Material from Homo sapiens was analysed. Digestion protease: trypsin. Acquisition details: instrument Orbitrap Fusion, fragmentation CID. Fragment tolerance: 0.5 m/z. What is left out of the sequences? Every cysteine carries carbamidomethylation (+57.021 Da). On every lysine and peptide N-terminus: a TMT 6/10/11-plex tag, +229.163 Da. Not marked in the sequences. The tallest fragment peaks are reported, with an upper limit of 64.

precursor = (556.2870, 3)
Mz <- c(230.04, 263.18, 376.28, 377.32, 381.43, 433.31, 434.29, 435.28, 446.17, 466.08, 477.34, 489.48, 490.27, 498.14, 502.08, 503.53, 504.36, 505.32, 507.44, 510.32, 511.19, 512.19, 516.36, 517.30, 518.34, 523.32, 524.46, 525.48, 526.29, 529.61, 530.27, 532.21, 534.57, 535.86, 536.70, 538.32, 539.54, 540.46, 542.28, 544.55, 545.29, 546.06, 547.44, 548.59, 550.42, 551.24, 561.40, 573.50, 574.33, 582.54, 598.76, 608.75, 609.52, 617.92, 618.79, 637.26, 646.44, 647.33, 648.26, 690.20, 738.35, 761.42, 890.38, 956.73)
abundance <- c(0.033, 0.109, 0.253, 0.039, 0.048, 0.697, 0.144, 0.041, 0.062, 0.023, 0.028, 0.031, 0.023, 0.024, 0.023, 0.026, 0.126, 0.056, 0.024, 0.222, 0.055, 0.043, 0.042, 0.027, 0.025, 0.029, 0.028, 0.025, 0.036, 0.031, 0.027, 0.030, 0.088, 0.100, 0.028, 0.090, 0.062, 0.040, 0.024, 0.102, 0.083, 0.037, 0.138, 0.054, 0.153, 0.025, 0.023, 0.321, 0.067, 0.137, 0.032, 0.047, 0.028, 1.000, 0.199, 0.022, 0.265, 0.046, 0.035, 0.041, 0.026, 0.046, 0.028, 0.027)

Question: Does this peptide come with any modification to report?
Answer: No, none.

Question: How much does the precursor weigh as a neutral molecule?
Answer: 1665.839 Da, i.e. (m/z − 1.00728) × 3.

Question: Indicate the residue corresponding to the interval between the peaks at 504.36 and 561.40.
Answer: Observed difference: 57.04. Matching residue: glycine (G). Residue mass: 57.02.

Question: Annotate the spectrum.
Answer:
617.92 → b11++
433.31 → y2
573.50 → b10-H2O++
646.44 → b12++
376.28 → y1
510.32 → b8++
550.42 → prec-H2O+++
434.29 → y2 isotope
582.54 → b10++
504.36 → y3
505.32 → y3 isotope
761.42 → b6
690.20 → b5
377.32 → y1 isotope
489.48 → y8++
532.21 → b3
890.38 → b7
561.40 → y4

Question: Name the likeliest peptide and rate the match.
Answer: CAASAAEESGAGK [0.99]